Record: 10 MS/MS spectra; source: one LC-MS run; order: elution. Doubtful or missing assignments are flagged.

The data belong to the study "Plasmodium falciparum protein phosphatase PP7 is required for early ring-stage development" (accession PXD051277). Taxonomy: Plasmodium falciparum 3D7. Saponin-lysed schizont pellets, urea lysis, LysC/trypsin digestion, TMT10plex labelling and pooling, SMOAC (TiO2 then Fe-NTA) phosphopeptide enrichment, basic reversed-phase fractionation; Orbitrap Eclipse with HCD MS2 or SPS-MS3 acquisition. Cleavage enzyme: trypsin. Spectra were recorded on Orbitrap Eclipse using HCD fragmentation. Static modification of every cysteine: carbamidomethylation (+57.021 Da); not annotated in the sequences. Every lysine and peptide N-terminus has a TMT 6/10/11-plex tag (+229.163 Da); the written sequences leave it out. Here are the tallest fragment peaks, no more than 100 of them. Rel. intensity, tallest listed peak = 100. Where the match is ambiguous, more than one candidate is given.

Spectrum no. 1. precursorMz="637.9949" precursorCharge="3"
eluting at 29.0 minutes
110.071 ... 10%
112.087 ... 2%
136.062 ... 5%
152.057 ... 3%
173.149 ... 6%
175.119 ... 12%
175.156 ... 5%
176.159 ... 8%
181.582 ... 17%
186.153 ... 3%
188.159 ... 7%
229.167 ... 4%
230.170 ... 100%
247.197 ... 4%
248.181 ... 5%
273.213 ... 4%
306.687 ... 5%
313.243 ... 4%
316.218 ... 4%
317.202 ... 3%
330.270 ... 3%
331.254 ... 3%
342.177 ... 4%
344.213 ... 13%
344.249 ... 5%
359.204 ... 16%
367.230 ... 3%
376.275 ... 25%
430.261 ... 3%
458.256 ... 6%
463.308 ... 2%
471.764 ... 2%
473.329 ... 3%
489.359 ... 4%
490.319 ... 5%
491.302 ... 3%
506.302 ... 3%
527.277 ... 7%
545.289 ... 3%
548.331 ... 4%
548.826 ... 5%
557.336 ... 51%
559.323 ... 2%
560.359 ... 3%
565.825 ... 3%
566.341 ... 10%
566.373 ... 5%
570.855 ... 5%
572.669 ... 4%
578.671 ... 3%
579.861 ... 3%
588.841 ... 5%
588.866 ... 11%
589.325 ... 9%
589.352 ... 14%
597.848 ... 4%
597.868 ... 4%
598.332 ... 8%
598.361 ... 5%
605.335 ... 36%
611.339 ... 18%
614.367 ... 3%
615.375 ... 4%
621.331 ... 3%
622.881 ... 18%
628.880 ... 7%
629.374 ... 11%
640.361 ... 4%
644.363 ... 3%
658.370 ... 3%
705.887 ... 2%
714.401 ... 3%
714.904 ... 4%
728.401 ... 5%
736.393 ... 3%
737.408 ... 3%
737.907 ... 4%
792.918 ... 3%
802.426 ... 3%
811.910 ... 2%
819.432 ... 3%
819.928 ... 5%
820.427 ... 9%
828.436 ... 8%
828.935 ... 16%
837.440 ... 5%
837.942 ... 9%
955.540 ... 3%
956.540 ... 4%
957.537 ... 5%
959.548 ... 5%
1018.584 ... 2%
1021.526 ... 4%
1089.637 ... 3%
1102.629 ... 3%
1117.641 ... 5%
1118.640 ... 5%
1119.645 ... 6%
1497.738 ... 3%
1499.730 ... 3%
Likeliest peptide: NNSLNT(+79.97)NKEPSR, 0.70; else NNS(+79.97)LNTNKEPSR, 0.05
Identified fragments (top candidate):
112.09,imm(R-NH3)
175.12,y1
230.17,tag ion
316.22,a1
342.18,y3-NH3
344.21,b1
359.20,y3
430.26,a2
458.26,b2
471.76,y6-NH3++
527.28,b3-H2O
545.29,b3
605.34,prec-H3PO4+++
640.36,b4-H2O
658.37,b4
728.40,b9-H3PO4++
959.55,y6

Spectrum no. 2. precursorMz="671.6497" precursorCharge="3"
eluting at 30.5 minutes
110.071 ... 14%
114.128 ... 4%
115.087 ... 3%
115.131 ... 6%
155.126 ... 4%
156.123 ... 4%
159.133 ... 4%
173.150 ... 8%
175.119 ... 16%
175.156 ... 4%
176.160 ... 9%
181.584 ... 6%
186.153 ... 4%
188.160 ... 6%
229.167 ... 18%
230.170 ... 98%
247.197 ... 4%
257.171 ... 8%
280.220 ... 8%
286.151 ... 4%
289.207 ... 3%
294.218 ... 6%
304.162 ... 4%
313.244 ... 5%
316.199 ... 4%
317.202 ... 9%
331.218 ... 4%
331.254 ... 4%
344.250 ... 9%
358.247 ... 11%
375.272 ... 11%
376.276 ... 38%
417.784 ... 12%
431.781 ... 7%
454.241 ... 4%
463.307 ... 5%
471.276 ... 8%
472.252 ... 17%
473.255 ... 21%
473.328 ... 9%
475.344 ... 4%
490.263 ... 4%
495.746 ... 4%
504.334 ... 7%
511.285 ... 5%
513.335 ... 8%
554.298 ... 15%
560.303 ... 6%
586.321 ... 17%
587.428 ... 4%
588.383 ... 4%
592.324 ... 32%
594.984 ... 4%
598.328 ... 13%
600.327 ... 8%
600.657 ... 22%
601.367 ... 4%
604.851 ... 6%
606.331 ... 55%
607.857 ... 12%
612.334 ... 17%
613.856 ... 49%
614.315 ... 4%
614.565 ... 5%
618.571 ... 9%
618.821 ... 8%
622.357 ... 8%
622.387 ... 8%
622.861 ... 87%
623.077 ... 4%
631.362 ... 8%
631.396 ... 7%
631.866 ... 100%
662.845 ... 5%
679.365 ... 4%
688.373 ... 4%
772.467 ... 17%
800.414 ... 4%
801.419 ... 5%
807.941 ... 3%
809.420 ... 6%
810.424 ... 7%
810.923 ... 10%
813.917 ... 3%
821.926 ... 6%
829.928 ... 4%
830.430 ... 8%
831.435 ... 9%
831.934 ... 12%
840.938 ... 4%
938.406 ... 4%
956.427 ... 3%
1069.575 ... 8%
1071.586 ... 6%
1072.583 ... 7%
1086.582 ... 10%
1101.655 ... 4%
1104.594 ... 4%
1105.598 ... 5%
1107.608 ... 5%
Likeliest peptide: no confident match

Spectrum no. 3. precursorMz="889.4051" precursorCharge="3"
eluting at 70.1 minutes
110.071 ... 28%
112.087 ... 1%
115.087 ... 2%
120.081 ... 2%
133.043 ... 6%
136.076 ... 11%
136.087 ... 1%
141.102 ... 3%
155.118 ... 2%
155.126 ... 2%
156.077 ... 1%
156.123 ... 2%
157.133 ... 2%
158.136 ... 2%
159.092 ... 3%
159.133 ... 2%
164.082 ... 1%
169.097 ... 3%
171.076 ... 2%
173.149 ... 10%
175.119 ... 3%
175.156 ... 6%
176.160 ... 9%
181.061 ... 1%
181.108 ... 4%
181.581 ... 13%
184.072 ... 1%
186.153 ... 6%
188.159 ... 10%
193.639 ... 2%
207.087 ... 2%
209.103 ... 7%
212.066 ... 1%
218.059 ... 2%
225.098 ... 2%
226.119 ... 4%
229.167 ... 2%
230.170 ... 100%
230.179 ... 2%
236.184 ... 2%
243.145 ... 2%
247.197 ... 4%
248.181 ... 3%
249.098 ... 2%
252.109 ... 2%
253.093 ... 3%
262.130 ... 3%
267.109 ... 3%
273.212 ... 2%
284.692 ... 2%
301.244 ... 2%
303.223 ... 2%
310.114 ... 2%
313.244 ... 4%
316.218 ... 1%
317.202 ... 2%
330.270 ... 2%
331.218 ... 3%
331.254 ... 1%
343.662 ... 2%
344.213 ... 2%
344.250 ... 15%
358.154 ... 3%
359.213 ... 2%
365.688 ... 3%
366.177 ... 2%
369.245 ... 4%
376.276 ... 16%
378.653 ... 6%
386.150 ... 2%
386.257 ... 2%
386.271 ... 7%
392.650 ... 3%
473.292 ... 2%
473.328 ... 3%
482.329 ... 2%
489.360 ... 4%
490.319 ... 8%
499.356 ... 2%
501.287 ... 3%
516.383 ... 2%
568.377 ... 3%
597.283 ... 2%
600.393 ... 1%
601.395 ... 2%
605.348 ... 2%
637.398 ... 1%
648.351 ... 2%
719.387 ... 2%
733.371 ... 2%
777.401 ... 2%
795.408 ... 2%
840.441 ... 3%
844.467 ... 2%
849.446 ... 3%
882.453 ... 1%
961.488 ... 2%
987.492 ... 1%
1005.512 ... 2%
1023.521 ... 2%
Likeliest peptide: unassigned

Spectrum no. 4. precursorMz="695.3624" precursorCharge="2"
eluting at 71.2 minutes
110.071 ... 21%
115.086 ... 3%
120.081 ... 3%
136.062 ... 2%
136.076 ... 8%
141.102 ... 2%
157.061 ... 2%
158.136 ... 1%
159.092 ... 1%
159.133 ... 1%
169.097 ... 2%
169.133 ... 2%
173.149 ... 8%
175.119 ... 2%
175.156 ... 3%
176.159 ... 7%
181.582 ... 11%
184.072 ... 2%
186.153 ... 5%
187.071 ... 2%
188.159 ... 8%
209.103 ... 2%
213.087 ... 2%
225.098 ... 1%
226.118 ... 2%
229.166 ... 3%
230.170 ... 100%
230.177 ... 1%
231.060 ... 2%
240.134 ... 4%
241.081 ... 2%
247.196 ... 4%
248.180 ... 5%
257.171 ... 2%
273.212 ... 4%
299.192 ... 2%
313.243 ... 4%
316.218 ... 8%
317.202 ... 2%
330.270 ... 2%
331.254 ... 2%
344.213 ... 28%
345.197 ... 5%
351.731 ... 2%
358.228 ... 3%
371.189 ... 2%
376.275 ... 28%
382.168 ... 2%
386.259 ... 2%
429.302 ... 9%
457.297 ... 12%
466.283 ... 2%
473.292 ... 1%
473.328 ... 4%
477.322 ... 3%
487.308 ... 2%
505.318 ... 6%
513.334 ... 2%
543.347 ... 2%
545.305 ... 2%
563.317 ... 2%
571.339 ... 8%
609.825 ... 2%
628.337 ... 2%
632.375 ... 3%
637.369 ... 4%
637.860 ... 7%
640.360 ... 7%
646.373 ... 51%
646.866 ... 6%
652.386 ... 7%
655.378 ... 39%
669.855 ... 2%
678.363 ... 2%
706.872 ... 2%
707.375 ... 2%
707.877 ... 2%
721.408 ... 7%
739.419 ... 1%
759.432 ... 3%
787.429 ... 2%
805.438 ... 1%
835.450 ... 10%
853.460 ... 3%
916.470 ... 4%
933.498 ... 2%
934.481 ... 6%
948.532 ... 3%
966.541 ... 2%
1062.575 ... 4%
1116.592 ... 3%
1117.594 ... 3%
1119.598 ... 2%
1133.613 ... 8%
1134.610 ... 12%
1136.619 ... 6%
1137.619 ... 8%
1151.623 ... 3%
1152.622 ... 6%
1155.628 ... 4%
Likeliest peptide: NINS(+79.97)FEK, 0.85
Mass error: -0.3 ppm
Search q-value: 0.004
Organism: Plasmodium falciparum
Identified fragments:
120.08,imm(F)
230.17,tag ion
316.22,a1
344.21,b1
376.28,y1
429.30,a2
457.30,b2
487.31,y2-H2O
505.32,y2
543.35,a3
571.34,b3
640.36,b4-H3PO4
646.37,prec-H3PO4++
652.39,y3
721.41,y4-H3PO4
787.43,b5-H3PO4
835.45,y5-H3PO4
916.47,b6-H3PO4
948.53,y6-H3PO4

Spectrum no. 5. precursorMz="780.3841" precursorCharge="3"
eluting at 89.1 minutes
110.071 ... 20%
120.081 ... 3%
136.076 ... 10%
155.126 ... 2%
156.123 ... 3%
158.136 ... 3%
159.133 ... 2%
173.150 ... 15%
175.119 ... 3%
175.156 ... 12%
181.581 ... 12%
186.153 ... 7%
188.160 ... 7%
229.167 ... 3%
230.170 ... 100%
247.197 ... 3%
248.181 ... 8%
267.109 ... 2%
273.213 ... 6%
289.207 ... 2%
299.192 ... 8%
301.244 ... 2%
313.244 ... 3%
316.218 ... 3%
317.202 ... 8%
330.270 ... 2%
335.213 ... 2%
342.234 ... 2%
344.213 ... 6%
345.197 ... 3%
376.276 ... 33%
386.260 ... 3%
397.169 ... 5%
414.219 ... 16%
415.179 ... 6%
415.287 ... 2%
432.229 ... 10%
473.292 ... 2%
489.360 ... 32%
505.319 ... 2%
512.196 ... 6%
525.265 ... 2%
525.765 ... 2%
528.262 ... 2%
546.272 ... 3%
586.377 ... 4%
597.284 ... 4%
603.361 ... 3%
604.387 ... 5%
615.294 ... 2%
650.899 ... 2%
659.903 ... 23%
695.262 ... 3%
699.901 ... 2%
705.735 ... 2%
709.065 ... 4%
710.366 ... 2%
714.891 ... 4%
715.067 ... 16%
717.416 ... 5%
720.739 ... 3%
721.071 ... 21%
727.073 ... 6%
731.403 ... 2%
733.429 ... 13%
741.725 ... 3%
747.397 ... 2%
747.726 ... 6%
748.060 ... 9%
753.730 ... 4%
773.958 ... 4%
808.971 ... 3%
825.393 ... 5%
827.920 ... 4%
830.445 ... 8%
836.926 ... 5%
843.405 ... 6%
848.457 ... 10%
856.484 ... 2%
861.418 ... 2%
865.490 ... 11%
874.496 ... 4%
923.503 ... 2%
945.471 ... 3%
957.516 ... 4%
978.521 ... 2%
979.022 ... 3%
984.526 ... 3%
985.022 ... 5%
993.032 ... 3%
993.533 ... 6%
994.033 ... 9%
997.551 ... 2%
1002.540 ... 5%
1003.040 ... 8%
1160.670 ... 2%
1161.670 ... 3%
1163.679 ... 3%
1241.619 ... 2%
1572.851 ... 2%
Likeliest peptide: none found

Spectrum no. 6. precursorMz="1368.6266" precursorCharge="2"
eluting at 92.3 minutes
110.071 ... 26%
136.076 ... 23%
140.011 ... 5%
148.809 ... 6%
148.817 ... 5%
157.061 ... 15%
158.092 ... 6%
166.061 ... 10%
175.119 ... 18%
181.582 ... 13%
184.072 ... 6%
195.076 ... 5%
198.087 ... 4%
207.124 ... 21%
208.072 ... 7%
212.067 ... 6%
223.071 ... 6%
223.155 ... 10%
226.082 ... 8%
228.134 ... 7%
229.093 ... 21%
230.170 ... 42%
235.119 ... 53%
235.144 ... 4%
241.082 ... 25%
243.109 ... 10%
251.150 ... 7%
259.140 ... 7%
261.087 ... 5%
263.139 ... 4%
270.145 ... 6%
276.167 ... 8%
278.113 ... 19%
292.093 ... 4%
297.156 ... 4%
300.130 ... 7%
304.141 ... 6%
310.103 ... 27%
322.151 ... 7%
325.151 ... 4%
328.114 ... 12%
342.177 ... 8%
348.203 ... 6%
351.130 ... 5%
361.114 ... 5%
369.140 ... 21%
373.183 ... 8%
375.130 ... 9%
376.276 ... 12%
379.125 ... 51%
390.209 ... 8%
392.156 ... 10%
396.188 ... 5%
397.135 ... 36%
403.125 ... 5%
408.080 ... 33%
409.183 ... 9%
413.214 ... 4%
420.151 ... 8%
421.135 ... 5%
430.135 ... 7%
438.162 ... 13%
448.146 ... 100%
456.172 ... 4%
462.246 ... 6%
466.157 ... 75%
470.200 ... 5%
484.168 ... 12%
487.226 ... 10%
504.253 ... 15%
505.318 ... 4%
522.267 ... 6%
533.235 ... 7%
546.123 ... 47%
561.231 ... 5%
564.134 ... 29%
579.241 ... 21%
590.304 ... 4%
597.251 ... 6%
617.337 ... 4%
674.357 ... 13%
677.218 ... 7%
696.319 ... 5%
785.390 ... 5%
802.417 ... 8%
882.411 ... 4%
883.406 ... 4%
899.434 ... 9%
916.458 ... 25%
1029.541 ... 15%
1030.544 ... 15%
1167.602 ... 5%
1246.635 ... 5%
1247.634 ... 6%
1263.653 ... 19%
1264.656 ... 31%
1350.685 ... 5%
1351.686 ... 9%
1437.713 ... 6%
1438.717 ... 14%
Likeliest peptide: no confident match

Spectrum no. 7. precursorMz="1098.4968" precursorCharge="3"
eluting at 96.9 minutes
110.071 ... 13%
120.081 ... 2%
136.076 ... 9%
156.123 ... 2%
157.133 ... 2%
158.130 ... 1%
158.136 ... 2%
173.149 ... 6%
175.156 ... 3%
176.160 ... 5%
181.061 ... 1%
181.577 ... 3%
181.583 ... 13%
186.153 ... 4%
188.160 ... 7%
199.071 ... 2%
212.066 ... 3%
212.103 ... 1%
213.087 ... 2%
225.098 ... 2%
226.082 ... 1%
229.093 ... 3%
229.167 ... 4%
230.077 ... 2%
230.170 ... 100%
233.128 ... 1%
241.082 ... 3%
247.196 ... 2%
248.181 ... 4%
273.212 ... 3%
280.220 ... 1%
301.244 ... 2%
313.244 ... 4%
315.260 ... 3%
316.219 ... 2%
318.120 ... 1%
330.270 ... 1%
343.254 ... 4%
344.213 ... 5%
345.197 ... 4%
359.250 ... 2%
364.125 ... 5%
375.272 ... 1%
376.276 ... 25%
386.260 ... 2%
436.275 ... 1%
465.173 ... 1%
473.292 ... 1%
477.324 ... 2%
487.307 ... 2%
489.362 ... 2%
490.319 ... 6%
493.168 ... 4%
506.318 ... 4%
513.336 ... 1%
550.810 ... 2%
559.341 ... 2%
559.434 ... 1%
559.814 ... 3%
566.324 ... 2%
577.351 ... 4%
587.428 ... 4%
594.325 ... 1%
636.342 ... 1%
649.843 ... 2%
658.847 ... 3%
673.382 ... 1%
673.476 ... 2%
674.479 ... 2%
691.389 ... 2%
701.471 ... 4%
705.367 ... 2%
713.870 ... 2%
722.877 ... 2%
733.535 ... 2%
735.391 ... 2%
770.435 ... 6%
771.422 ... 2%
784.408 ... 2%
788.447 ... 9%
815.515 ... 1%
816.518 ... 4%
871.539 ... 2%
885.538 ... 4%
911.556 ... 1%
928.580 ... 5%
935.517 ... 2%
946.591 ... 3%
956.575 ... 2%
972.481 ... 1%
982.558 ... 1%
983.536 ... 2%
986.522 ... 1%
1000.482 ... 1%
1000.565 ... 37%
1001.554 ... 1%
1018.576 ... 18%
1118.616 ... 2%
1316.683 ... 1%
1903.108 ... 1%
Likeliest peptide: not identified

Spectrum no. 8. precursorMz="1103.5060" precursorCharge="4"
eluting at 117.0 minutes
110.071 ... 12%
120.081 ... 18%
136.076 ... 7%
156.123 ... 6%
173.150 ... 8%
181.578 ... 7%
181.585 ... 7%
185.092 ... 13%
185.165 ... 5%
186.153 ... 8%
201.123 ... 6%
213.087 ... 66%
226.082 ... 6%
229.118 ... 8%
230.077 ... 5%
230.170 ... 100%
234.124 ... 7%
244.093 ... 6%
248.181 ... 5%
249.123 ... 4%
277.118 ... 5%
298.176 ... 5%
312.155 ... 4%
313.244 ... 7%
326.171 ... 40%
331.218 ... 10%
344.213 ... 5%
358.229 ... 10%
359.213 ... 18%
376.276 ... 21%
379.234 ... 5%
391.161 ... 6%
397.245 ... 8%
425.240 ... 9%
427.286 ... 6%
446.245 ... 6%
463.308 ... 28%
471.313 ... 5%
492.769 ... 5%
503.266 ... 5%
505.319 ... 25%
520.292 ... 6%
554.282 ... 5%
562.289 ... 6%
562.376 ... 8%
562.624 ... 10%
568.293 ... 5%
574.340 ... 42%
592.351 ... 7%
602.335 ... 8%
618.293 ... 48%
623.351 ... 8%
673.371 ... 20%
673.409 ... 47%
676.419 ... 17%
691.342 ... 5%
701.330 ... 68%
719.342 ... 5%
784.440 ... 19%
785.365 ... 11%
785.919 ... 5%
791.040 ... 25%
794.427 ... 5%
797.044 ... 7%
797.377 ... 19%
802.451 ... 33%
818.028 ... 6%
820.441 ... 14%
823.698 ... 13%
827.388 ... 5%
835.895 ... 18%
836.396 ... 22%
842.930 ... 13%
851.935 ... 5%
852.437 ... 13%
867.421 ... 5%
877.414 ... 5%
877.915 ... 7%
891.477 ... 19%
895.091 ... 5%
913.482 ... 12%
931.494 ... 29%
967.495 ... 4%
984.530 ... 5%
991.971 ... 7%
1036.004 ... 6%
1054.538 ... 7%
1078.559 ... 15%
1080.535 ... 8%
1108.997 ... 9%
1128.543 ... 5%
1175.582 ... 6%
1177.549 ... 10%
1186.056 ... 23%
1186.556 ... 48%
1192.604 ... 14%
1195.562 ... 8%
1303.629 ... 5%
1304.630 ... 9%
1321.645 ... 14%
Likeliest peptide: NENNIEYNYNNNHNTHRAPNLM(+15.99)Y(+79.97)HLNDDREK, 0.35; else NENNIEY(+79.97)NYNNNHNTHRAPNLM(+15.99)YHLNDDREK, 0.15; else NENNIEYNY(+79.97)NNNHNTHRAPNLM(+15.99)YHLNDDREK, 0.10
Identified fragments (top candidate):
110.07,imm(H)
136.08,imm(Y)
230.17,tag ion
331.22,y3++
344.21,b1
376.28,y1
446.25,y5++
503.27,y6++
505.32,y2
701.33,b4
791.04,b17+++
891.48,y5
1177.55,b17-NH3++
1186.06,b17++
1186.56,b17++ isotope

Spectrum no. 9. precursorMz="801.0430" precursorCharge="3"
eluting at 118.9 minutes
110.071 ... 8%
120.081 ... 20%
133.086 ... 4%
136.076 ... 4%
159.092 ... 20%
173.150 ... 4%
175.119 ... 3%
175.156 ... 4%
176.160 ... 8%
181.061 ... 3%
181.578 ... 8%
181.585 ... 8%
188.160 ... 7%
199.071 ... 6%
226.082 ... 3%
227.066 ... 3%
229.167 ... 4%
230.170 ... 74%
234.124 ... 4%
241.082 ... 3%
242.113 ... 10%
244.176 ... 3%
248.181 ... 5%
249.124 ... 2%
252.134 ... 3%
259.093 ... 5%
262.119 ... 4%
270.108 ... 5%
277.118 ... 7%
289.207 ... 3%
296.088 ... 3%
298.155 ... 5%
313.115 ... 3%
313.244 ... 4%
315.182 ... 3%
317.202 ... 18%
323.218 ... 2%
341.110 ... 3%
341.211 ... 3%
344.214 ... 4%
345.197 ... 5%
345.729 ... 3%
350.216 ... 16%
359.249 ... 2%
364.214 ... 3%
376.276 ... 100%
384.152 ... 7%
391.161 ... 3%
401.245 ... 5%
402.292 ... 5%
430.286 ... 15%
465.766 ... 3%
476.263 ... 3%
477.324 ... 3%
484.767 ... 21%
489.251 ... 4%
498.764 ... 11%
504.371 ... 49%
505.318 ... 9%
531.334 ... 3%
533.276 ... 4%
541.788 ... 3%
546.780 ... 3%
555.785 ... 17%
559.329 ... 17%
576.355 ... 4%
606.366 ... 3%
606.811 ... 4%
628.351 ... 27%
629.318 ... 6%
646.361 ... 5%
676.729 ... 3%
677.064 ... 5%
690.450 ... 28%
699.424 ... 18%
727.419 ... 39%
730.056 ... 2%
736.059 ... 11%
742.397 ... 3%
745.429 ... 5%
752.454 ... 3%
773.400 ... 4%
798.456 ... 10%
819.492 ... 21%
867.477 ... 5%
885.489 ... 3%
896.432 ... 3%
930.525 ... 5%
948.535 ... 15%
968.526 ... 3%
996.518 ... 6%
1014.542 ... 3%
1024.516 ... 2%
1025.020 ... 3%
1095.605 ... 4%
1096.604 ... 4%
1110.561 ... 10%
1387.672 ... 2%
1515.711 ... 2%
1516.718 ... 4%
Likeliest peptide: unidentified

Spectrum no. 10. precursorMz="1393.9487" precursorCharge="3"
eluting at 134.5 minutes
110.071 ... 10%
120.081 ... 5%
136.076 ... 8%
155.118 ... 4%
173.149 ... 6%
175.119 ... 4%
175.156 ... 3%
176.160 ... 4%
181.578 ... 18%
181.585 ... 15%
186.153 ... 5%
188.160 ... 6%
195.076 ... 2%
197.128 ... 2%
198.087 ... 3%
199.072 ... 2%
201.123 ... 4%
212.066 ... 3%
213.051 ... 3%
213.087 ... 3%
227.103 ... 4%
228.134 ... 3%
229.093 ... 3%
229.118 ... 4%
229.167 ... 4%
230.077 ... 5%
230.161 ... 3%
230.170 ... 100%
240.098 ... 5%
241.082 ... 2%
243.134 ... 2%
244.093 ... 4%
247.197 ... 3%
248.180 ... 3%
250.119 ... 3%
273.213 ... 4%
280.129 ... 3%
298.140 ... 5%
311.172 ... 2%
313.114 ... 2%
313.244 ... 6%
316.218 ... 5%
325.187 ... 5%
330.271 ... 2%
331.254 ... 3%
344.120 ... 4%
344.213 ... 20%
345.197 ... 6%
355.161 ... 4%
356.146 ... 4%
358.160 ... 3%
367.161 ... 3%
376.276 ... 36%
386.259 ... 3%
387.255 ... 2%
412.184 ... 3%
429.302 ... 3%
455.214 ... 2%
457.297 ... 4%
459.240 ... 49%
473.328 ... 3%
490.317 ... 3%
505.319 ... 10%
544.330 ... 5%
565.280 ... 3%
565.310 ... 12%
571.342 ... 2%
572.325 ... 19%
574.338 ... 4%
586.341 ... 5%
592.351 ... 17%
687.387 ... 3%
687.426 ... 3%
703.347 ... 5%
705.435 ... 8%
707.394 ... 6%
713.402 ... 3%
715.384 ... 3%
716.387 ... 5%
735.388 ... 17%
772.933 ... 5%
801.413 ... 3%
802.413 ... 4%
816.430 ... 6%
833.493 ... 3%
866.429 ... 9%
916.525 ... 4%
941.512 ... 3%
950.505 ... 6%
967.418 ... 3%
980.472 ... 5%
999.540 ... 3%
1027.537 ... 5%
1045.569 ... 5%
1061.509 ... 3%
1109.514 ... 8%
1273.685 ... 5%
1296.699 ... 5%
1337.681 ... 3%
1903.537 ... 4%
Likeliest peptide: NDIYMNELNDNYNNDFDDNT(+79.97)VDIEM(+15.99)QISEK, 0.70; else NDIYMNELNDNY(+79.97)NNDFDDNTVDIEM(+15.99)QISEK, 0.20
Organism: Plasmodium falciparum
Identified fragments (top candidate):
120.08,imm(F)
136.08,imm(Y)
230.17,tag ion
316.22,a1
344.12,int. NDN
344.21,b1
358.16,int. DIE
376.28,y1
459.24,b2
505.32,y2
544.33,a3
572.33,b3
574.34,y3-H2O
592.35,y3
687.43,y4-H2O
705.44,y4
707.39,a4
735.39,b4
833.49,y5
866.43,b5
916.53,y6-CH4SO
980.47,b6
1045.57,y7-CH4SO
1109.51,b7
1273.69,y9-CH4SO
1337.68,y9